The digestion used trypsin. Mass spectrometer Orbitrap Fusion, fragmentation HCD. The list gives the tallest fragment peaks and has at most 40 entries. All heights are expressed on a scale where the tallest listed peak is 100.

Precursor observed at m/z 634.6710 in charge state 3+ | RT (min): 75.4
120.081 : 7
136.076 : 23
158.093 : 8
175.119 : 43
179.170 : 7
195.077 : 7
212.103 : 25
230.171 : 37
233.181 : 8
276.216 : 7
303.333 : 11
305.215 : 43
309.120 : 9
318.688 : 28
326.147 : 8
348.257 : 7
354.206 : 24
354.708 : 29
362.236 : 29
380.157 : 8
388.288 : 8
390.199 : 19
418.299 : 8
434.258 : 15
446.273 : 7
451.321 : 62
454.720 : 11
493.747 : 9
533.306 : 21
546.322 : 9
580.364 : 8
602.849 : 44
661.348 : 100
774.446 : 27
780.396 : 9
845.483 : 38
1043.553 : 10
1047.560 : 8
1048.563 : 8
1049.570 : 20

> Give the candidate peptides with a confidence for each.
(tmtpro)-GPSDPNNAALQSSLAR
Confidence: 99%

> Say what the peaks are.
158.093 y1-NH3
175.119 y1
305.215 cleaved tag
326.147 PNN internal
362.236 b1
446.273 y4
533.306 y5
546.322 b3
661.348 b4
774.446 y7
845.483 y8

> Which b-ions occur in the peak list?
b1, b3 and b4.

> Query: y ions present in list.
y1, y4, y5, y7 and y8.

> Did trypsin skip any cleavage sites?
No, none.